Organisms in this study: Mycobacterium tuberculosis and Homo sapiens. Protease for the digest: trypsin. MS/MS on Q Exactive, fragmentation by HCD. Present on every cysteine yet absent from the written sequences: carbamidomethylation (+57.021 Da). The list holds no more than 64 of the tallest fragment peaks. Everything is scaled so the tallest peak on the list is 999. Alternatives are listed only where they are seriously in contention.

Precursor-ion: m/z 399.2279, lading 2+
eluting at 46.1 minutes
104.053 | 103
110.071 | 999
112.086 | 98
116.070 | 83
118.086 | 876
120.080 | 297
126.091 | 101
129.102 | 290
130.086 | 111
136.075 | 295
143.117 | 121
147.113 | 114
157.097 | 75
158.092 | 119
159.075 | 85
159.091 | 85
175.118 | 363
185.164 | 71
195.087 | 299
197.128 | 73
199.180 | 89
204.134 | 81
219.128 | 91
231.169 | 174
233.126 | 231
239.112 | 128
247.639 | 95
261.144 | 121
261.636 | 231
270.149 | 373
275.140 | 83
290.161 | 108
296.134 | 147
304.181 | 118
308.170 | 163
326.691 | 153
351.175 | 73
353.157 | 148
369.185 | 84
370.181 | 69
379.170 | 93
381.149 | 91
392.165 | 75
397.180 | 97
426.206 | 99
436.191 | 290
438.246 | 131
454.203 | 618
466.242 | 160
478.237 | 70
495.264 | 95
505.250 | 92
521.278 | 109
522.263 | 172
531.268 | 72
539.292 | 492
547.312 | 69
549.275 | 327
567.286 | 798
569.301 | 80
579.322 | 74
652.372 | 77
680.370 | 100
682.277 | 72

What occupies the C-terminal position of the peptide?
V = valine.

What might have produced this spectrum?
TGTHGLLV 95%

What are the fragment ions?
110.071 immonium H, 118.086 y1, 159.075 b2, 231.169 y2, 275.140 b6-18^2+, 296.134 internal GTH, 308.170 internal HGL, 353.157 internal GTHG, 369.185 a4, 379.170 b4-18, 397.180 b4, 426.206 a5, 436.191 b5-18, 454.203 b5, 539.292 a6, 549.275 b6-18, 567.286 b6, 652.372 a7, 680.370 b7

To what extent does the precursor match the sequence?
By calculation the m/z is 399.2294, which means an error of -3.8 ppm.

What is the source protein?
Alpha-2-macroglobulin (A2M, P01023, Homo sapiens), residues 508 to 515.

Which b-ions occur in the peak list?
b2, b4, b5, b6 and b7.